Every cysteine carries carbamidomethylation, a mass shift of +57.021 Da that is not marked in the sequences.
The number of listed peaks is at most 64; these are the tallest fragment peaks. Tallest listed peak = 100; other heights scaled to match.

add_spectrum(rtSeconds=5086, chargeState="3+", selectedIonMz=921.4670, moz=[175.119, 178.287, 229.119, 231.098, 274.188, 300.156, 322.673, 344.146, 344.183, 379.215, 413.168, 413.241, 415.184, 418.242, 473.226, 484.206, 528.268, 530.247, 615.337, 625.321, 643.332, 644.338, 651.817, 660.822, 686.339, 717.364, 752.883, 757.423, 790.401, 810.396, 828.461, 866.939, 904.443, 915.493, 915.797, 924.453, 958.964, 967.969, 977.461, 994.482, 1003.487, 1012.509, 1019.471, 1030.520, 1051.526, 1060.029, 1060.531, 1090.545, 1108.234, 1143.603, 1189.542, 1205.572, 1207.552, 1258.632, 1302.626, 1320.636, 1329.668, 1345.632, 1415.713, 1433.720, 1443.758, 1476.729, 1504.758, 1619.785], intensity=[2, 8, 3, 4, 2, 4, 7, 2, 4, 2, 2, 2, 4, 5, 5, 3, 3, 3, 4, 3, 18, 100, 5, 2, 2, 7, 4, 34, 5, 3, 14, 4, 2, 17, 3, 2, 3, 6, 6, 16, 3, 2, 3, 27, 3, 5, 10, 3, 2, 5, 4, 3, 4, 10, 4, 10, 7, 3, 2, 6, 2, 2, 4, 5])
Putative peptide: TELEGIFNDSTLLADLDSALPEGSVR (secure)
Mass error: +4.8 ppm
Share of listed intensity explained: 79%
Bonds covered: 21 of 25
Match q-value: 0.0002
Protein match: Formyltetrahydrofolate deformylase (purU, P37051)
Location: 52-77
Taxon: Escherichia coli
Neutral mass: 2761.379 Da
Order taken from the database: T1-E2, S10-T11, P21-E22, G23-S24
Interpreted peaks: y1 (175.119), DL internal (229.119), b2 (231.098), y2 (274.188), LEG internal (300.156), y6++ (322.673), DLD internal (344.146), b3 (344.183), y7++ (379.215), LEGI internal (413.241), ADLD internal (415.184), y4 (418.242), b4 (473.226), b5 (530.247), a6 (615.337), b6-H2O (625.321), b6 (643.332), y6 (644.338), y7 (757.423), b7 (790.401), y8 (828.461), b8 (904.443), y9 (915.493), precursor-NH3+++ (915.797), y10-H2O (1012.509), b9 (1019.471), y10 (1030.520), y20-H2O++ (1051.526), y20++ (1060.531), y11 (1143.603), b11-H2O (1189.542), b11 (1207.552), y12 (1258.632), b12-H2O (1302.626), b12 (1320.636), y13 (1329.668), b13-H2O (1415.713), b13 (1433.720), b14 (1504.758), b15 (1619.785)

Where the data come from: Species sampled: Escherichia coli. The sample: fraction: peptide SEC fraction 6. The protease used was trypsin. Instrument: Orbitrap Fusion Lumos (fragmentation by HCD).